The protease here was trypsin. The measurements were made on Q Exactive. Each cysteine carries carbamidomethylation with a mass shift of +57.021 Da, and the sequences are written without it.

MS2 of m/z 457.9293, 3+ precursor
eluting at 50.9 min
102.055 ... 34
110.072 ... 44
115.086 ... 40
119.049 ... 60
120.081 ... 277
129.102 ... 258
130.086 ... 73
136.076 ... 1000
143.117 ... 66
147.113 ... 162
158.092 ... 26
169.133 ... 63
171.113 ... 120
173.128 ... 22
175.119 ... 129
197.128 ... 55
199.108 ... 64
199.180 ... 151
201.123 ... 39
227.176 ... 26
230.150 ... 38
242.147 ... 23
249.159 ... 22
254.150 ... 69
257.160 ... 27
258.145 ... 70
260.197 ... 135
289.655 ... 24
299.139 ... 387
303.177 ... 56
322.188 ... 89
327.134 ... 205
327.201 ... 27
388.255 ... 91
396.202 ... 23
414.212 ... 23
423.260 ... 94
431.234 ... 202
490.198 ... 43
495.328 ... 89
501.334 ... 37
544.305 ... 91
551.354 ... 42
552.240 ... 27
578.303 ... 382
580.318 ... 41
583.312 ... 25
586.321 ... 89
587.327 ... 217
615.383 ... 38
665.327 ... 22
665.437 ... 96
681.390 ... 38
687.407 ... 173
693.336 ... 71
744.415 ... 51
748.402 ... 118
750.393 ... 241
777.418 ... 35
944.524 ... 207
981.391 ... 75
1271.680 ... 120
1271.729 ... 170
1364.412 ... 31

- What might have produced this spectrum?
  TPTKPVGIFQQR
Confidence: 99%

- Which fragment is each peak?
  120.081 -> Imm-F | 158.092 -> y1-NH3 | 171.113 -> a2 | 175.119 -> y1 | 199.108 -> b2 | 254.150 -> b5-H2O 2+ | 289.655 -> y4 2+ | 303.177 -> y2 | 327.201 -> PTK internal | 414.212 -> y3-NH3 | 431.234 -> y3 | 578.303 -> y4 | 681.390 -> b7 | 748.402 -> y6 | 944.524 -> y8

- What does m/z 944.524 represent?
  That peak, m/z 944.524, is y8: the last 8 residues (PVGIFQQR), charge 1+.

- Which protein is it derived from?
  FI06016p (CG15287-RA, B5RIX4), residues 287 to 298; the same sequence is also encoded elsewhere (other genes: 1).